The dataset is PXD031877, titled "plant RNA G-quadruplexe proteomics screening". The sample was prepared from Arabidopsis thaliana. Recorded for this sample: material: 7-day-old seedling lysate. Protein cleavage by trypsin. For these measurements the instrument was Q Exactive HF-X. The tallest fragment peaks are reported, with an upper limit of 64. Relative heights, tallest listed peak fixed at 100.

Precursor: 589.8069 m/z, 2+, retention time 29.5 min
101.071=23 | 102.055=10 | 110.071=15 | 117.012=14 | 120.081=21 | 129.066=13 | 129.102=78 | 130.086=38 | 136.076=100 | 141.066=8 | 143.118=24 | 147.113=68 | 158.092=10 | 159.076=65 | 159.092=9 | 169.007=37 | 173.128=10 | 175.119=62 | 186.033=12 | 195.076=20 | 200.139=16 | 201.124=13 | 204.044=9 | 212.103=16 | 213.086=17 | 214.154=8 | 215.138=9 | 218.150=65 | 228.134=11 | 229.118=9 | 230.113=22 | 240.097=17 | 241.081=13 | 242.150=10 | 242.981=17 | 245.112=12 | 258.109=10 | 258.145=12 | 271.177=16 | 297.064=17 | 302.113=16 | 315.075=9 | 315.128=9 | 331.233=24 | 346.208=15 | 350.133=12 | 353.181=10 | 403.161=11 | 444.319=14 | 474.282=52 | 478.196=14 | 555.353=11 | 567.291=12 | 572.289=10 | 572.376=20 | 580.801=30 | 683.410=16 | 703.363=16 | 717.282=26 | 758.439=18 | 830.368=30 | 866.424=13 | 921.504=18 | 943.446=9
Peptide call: QEYE(+57.02)QLIAK
ID confidence: favoured
Lower-ranked matches: -
Observed mass: 1177.599 Da
Matched peaks: 101.071: a1 | 102.055: Imm-E | 129.102: y1-H2O | 130.086: y1-NH3 | 136.076: Imm-Y | 147.113: y1 | 200.139: y2-H2O | 201.124: y2-NH3 | 214.154: internal QL-CO | 218.150: y2 | 230.113: a2 | 240.097: b2-H2O | 241.081: b2-NH3 | 242.150: internal QL | 258.109: b2 | 315.128: internal E(+57.02)Q | 331.233: y3 | 350.133: internal YE(+57.02) | 403.161: b3-H2O | 444.319: y4 | 478.196: internal YE(+57.02)Q | 555.353: y5-NH3 | 572.376: y5 | 580.801: prec-H2O++ | 717.282: b5-H2O | 758.439: y6 | 830.368: b6-H2O | 921.504: y7 | 943.446: b7-H2O